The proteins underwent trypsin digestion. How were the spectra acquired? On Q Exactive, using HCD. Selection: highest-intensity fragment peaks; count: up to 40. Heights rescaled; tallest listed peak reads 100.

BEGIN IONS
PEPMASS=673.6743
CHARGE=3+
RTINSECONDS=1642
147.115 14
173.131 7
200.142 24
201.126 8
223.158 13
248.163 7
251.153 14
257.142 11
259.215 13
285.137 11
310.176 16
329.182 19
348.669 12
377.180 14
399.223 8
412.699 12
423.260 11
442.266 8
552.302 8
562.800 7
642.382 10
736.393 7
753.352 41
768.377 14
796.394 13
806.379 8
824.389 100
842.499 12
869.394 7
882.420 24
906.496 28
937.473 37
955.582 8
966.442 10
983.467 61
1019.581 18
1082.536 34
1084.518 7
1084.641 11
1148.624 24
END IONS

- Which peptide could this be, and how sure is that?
  1) HITTGEGGAIVTNSEELYK (near certain, 99%)

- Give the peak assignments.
  147.115 y1, 223.158 a2, 251.153 b2, 310.176 y2, 348.669 b7^2+, 377.180 b8^2+, 412.699 b9^2+, 423.260 y3, 552.302 y4, 753.352 b8, 768.377 y6, 796.394 a9, 806.379 b9-H2O, 824.389 b9, 882.420 y7, 937.473 b10, 966.442 y8-NH3, 983.467 y8, 1082.536 y9

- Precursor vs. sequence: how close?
  A theoretical m/z of 673.6725 puts the error at +2.7 ppm.

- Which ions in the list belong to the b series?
  b2, b7, b8, b9 and b10.